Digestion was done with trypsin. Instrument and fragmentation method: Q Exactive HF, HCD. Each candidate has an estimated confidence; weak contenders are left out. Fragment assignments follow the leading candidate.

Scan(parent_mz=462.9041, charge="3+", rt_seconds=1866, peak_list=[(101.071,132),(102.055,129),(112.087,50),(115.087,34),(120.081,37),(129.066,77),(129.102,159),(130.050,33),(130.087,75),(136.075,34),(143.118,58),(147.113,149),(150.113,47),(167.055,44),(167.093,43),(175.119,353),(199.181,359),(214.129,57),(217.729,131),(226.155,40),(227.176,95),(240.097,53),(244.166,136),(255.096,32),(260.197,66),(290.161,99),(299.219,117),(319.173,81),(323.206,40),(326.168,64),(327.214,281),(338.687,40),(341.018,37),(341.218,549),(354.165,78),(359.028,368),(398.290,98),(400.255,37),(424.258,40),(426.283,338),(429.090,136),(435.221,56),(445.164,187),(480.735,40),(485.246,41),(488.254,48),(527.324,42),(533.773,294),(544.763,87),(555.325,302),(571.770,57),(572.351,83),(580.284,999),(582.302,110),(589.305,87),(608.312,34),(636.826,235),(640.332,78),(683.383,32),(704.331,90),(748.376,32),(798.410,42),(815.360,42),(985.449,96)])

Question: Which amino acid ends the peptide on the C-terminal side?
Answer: Lysine (K).

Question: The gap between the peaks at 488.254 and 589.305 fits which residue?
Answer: The residue matching the gap of 101.051 is threonine (T), residue mass 101.048.

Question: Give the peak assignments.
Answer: 147.113: y1 | 244.166: y2 | 341.218: y3 | 488.254: y4 | 589.305: y5 | 704.331: y6 | 214.129: b1 | 327.214: b2 | 426.283: b3 | 555.325: b4 | 683.383: b5 | 798.410: b6 | 129.102: y1-H2O | 130.087: y1-NH3 | 226.155: y2-H2O | 323.206: y3-H2O | 424.258: y4-CH4SO | 640.332: y6-CH4SO | 815.360: y7-NH3 | 299.219: a2 | 398.290: a3 | 101.071: imm. Q | 102.055: imm. E | 112.087: imm. R-NH3

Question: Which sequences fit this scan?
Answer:
  [Carbamidomethyl]-RIVEQDTM[Oxidation]PPK (good, 85%)